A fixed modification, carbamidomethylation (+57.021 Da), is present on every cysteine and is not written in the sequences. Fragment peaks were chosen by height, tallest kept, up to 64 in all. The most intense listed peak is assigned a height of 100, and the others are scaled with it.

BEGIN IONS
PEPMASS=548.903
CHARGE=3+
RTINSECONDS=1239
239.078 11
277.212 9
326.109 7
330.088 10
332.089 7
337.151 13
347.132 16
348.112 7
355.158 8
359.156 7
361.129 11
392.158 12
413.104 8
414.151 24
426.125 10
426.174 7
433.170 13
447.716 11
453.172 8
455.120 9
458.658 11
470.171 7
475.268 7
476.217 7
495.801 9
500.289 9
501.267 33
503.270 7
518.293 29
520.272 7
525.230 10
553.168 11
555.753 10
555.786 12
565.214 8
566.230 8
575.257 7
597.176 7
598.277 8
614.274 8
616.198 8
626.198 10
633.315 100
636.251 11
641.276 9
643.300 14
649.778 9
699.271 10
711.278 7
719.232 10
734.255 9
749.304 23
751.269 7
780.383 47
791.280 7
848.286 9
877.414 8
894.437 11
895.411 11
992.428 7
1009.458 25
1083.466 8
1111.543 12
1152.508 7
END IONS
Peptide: WCSTTDNFDQDKK
Match probability: 99%
Chemical formula: C69H101N19O26S | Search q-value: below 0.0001 | Neutral mass: 1643.687 Da
Marked peaks: 447.72 -> y(7)^2+, 500.29 -> y(4)-H2O, 501.27 -> y(4)-NH3, 518.29 -> y(4), 555.75 -> y(9)^2+, 633.32 -> y(5), 636.25 -> b(5), 641.28 -> y(11)-NH3^2+, 751.27 -> b(6), 780.38 -> y(6), 848.29 -> b(7)-NH3, 877.41 -> y(7)-NH3, 894.44 -> y(7), 992.43 -> y(8)-NH3, 1009.46 -> y(8)

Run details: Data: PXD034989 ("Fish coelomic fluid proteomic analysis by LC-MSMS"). The digest was prepared with trypsin. These spectra were measured on timsTOF Pro.